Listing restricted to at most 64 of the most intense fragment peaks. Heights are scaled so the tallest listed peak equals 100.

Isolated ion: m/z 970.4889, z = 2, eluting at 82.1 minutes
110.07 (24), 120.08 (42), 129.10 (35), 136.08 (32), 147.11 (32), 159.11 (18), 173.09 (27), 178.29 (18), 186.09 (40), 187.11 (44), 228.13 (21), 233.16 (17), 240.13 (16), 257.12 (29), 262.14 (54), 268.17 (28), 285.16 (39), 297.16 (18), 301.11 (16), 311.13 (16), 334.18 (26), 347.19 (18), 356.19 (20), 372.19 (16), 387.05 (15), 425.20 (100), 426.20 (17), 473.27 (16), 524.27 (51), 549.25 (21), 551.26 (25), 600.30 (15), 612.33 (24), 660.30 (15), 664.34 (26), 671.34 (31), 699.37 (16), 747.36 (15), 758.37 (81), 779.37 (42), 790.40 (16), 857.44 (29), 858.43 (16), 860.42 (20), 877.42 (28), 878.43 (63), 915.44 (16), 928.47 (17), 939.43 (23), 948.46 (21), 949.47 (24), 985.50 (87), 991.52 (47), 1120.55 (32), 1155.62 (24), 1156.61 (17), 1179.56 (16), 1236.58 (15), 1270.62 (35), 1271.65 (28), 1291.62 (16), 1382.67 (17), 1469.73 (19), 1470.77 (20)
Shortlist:
1. VSVGQAQDGIGAVSFVYDK [firm]
Modified residues: none; Molecular formula: C86H134N22O29; Calculated monoisotopic mass: 1938.9687 Da; Precursor mass error: -2.8 ppm; Matched intensity: 52%; Bonds covered: 12 of 18
Fragment ions: F immonium (120.08); y1-H2O (129.10); Y immonium (136.08); y1 (147.11); a2 (159.11); GQ internal (186.09); b2 (187.11); GIG internal (228.13); GQA internal (257.12); y2 (262.14); b3-H2O (268.17); VGQ internal (285.16); QDG internal (301.11); VSF internal (334.18); VGQA internal (356.19); y3 (425.20); y4 (524.27); y5 (671.34); y6 (758.37); y15-H2O(2+) (790.40); y7 (857.44); y8 (928.47); y9 (985.50); y12 (1270.62); y14 (1469.73)
Another precursor seems to contribute: TPQTALSSQVDAVSSEADTAASLQSDAEK, 3+, precursor 969.79. Ions: y3 (347.19); y5 (549.25); b6 (612.33); y8 (877.42); y9 (948.46); y11 (1120.55)

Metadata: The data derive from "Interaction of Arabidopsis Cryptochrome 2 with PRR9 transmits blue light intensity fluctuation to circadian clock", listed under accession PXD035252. Sample from Arabidopsis thaliana. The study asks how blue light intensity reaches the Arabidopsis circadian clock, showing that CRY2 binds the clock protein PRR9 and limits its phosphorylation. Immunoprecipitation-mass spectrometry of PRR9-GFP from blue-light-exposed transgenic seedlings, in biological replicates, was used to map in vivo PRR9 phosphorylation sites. The sample: genotype: PRR9:PRR9-GFP transgenic; material: seedlings; treatment: blue light 40 µmol m-2 s-1; time: 5 h blue light from ZT0 (ZT5); medium: MS medium with 3% sucrose; extract: GFP-Trap immunoprecipitation of PRR9-GFP, on-bead trypsin digest. Cleavage enzyme: trypsin. Instrument used: Orbitrap Fusion Lumos. Fragmentation used: HCD.